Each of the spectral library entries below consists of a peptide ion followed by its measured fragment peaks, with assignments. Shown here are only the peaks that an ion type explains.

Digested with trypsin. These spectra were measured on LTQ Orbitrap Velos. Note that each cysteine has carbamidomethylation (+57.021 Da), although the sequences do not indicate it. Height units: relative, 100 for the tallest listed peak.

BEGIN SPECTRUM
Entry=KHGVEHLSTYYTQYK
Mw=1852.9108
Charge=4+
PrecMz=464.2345
#m/z|RA|annotation
110.071|11|imm. H
129.102|19|y1-H2O
130.086|3|y1-NH3
136.075|100|imm. Y
147.113|4|y1
212.100|2|internal TQ-H2O
230.113|7|internal TQ
310.175|11|y2
342.670|2|y5-H2O++
344.678|4|b6++
393.176|2|internal YTQ
401.219|9|b7++
420.222|3|y3-H2O
421.204|7|y3-NH3
423.195|3|internal HGVE
435.731|6|b8-H2O++
438.234|4|y3
444.737|5|b8++
459.728|2|parent-H2O++++
478.226|2|y11+++
486.256|17|b9-H2O++
495.260|7|b9++
539.280|22|y4
567.785|5|b10-H2O++
576.789|4|b10++
684.334|4|y5-H2O
688.348|4|b6
702.344|10|y5
847.387|2|y6-H2O
1035.470|2|y8-H2O
END SPECTRUM
Confidence in the match: firm, 99%

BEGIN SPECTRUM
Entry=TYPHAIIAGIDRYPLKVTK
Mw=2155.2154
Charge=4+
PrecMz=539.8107
#m/z|RA|annotation
110.071|17|imm. H
129.102|21|y1-H2O
130.087|5|y1-NH3
136.075|22|imm. Y
147.113|7|y1
207.124|9|internal PH-CO
235.118|41|internal PH
237.123|100|a2
248.160|21|y2
265.117|10|b2
306.154|7|internal PHA
342.175|4|b6++
347.227|12|y3
419.238|15|internal PHAI
473.782|4|y17++++
532.321|8|internal PHAII
599.022|27|y16+++
631.373|30|y17+++
645.381|26|y11++
680.896|36|y12++
737.440|16|y13++
793.982|8|y14++
794.485|11|y14++ 13C
829.501|28|y15++
END SPECTRUM
Confidence in the match: firm, 99%